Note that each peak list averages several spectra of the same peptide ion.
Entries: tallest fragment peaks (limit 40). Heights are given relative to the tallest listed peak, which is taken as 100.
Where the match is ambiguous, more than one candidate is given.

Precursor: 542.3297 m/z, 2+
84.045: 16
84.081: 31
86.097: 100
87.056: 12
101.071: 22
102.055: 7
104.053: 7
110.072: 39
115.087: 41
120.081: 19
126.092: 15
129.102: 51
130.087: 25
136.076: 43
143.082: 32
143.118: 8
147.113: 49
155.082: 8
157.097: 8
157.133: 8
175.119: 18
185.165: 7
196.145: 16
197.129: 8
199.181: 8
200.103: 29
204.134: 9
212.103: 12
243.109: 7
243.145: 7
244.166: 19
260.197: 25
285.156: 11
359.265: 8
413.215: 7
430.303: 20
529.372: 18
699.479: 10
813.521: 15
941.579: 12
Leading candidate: AAGANK(+42.01)VAVIK
Confidence: secure, 99%
Modified residues: acetylation on K6; Calculated mass: 1082.6448 Da; Explained intensity: 65%; Source protein: Large ribosomal subunit protein bL12 (rplL, P0A7K2); Order not shown by the fragments: none
Fragment matches: 84.08 imm. K-NH3, 86.10 imm. L/I, 87.06 imm. N, 115.09 a2, 126.09 imm. K(ac)-NH3, 129.10 y1-H2O, 130.09 y1-NH3, 143.08 b2, 143.12 imm. K(ac), 147.11 y1, 200.10 b3, 243.11 internal-GAN, 260.20 y2, 285.16 internal-NK(+42.01), 359.27 y3, 413.22 internal-GANK(+42.01), 430.30 y4, 529.37 y5, 699.48 y6, 813.52 y7, 941.58 y9

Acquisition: The sample derives from Escherichia coli. Fragmented using HCD.